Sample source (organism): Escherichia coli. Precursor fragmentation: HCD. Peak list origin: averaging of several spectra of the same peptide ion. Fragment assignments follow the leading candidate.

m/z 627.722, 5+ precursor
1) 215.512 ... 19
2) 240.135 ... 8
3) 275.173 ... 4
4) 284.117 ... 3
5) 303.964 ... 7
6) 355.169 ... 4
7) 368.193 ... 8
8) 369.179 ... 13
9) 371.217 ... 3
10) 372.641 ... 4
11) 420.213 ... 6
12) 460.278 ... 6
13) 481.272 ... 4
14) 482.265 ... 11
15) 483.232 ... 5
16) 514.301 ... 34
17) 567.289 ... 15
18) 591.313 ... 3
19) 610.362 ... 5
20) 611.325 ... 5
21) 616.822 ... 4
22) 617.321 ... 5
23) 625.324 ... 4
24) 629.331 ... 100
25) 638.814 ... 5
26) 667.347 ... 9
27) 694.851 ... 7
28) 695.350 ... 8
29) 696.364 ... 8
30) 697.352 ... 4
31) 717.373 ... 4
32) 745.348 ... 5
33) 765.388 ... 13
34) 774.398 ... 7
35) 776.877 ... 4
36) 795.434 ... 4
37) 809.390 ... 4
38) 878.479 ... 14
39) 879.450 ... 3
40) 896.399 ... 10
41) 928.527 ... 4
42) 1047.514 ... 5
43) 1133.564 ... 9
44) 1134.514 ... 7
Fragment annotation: 420.21: y(4), 696.36: y(6) +YI, 795.43: y(7) +V, 1133.56: y(11), 567.29: y(11)++, 616.82: y(12)++ +V, 667.35: y(13)++ +T, 694.85: b(12)++, 765.39: y(16)-NH3++, 240.14: b(2)-H2O, 617.32: y(12)++ M+1, 695.35: b(12)++ M+1
Leading candidate: EKDGWFSKEPALLSGGVTVSGGHVYIGSEK (low, 60%)